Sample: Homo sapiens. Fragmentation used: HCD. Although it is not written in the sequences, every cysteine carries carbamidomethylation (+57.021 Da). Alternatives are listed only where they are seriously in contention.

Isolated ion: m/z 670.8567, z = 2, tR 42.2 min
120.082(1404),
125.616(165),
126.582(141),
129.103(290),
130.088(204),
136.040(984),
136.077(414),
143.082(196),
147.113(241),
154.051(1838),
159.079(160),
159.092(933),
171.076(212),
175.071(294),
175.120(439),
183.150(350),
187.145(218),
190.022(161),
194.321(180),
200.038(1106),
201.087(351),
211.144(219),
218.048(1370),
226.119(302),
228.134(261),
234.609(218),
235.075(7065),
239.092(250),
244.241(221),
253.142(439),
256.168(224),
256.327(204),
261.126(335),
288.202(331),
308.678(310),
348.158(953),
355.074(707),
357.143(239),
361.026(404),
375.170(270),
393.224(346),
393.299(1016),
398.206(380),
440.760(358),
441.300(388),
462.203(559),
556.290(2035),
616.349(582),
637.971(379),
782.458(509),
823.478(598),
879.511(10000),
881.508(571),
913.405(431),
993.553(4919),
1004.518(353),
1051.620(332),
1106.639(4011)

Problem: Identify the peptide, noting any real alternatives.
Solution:
* SM(ox)INPIIYAFR (confidence 99%)

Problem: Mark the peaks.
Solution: imm F = 120.082 | imm Y = 136.077 | b2-CH4SO = 171.076 | y1 = 175.120 | internal PI-CO = 183.150 | internal PI = 211.144 | internal IN = 228.134 | b2 = 235.075 | internal M(ox)I = 261.126 | b3 = 348.158 | internal M(ox)IN = 375.170 | y3 = 393.224 | b4-CH4SO = 398.206 | b4 = 462.203 | y4 = 556.290 | y6 = 782.458 | y7 = 879.511 | y8 = 993.553 | y9 = 1106.639

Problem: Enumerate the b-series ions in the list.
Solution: b2, b3 and b4.